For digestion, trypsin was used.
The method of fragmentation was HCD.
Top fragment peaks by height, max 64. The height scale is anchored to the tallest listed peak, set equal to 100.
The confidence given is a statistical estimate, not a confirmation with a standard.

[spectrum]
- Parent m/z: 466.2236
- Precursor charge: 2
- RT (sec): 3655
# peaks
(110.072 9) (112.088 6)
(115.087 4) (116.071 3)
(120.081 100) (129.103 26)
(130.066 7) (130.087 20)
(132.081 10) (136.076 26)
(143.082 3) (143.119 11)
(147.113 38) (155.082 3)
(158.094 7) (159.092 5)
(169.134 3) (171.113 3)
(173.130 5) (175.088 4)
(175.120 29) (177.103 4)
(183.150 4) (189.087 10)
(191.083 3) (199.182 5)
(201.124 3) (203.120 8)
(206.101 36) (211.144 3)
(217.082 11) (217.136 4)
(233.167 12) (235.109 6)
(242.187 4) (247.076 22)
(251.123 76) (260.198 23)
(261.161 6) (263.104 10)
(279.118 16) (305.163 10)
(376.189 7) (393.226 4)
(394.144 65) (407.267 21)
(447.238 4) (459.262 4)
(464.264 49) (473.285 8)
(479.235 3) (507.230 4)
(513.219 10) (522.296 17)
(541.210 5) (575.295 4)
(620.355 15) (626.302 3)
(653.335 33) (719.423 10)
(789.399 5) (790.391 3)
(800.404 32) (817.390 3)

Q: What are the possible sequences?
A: MFMDFLK - 99%

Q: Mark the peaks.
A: 120.081 [imm. F] | 129.103 [y(1)-H2O] | 130.087 [y(1)-NH3] | 147.113 [y(1)] | 233.167 [internal FL-CO] | 235.109 [internal DF-CO] | 242.187 [y(2)-H2O] | 247.076 [internal MD] | 251.123 [a(2)] | 260.198 [y(2)] | 261.161 [internal FL] | 263.104 [internal DF] | 279.118 [b(2)] | 376.189 [internal DFL] | 394.144 [internal FMD] | 407.267 [y(3)] | 507.230 [internal MDFL] | 522.296 [y(4)] | 541.210 [internal FMDF] | 653.335 [y(5)] | 800.404 [y(6)]